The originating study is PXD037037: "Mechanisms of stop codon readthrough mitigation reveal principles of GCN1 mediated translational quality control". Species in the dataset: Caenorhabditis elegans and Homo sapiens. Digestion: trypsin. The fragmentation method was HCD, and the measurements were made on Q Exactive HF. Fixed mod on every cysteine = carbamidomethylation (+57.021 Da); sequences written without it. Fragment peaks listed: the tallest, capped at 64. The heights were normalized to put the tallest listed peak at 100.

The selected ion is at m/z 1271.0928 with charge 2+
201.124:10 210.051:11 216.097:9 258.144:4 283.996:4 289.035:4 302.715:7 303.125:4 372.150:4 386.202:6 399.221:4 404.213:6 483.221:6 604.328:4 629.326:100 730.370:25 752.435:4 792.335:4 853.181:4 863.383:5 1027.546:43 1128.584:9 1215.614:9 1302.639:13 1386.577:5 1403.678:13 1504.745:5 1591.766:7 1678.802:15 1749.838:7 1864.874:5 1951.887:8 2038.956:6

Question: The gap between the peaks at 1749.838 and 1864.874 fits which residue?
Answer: Gap of 115.036 observed, consistent with residue mass 115.027 for aspartate (D).

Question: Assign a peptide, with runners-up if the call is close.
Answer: {"SLSQSSSDASSTTSSTPSLTPQQEK": "99%"}

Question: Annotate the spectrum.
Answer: 201.124 b2 | 216.097 internal SQ | 258.144 y2-H2O | 386.202 y3-H2O | 399.221 internal TPSL | 404.213 y3 | 483.221 internal PQQE | 629.326 y5 | 730.370 y6 | 792.335 b8 | 863.383 b9 | 1027.546 y9 | 1128.584 y10 | 1215.614 y11 | 1302.639 y12 | 1403.678 y13 | 1504.745 y14 | 1591.766 y15 | 1678.802 y16 | 1749.838 y17 | 1864.874 y18 | 1951.887 y19 | 2038.956 y20

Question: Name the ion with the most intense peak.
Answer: It is y5 at m/z 629.326: the last 5 residues (PQQEK), charge 1+.